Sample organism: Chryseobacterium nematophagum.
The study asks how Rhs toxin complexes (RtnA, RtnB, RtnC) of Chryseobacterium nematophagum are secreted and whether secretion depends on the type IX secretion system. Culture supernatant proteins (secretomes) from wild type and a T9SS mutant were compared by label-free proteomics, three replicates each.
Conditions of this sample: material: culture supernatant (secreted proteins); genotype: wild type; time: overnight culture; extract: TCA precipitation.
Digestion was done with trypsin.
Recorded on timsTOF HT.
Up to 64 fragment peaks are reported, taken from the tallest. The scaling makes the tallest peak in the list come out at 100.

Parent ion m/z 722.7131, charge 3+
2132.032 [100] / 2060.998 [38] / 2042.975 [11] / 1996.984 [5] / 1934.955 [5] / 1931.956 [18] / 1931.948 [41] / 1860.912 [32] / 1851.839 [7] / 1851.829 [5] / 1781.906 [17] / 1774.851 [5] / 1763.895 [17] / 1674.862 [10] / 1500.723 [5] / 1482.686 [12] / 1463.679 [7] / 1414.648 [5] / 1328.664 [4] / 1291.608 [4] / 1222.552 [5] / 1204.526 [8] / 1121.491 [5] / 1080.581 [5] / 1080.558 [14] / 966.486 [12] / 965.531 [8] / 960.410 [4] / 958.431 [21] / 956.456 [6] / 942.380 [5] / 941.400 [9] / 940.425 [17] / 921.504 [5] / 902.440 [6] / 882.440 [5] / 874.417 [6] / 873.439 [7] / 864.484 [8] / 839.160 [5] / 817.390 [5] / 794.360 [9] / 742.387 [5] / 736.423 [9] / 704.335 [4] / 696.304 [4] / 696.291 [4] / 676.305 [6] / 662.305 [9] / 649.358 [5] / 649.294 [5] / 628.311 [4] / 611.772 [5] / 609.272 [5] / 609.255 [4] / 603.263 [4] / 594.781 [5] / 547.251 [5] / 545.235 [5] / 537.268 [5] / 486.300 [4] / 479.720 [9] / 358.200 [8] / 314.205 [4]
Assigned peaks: 314.205 (b3), 736.423 (y6), 864.484 (y7), 882.440 (y16-H2O^2), 921.504 (b10-H2O), 965.531 (y8), 1080.558 (y9), 1328.664 (y11), 1500.723 (y13), 1763.895 (y16-H2O), 1781.906 (y16)
ID: LVTAPLAN(+0.98)GTFN(+0.98)TQDLTLFK - 0.85; something else - 0.15
Modifications: deamidation on N8 and deamidation on N12; Elemental formula: C99H156N22O32; Theoretical neutral mass: 2165.1256 Da; Share of listed intensity explained: 15%; Cleavages seen: 8 of 19; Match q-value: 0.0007; Order taken from the database: L1-T3, P5-A7, N8-G9, T10-F11, D15-K20